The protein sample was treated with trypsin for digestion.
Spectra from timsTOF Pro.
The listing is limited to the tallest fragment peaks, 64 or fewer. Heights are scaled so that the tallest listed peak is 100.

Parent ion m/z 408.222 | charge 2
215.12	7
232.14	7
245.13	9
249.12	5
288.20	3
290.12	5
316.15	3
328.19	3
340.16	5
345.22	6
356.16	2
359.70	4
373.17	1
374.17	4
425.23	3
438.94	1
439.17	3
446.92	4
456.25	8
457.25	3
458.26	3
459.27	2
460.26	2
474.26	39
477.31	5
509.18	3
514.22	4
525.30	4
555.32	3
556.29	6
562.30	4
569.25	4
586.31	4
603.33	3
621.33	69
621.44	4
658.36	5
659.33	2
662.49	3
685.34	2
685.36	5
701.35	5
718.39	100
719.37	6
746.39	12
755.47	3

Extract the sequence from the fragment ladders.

In neutral form, the 2+ precursor at m/z 408.222 has a mass of 814.429 Da.

y ladder, starting at 19.018 for water plus a proton, read from the C-terminus:
y2 232.14: +213.12 = a gap that could be G + R, or N + V
y3 345.22: +113.08 = L/I
y4 474.26: +129.04 = E
y5 621.33: +147.07 = F
y6 718.39: +97.06 = P
Final y -> MH+: 97.05 = P

Partial sequence: PPFEL[213.12 Da]. Leu and Ile weigh the same, so both are written L.

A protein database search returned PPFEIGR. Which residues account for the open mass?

GR weighs 213.123, for the gap of 213.12.
Whole peptide: calculated 814.434 Da, measured 814.429.

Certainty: 0.99
Peaks accounted for:
718.39 y6
621.33 y5
474.26 y4
245.13 internal-PF
456.25 y4-H2O
232.14 y2
215.12 y2-NH3
345.22 y3
701.35 y6-NH3
359.70 y6²⁺
328.19 y3-NH3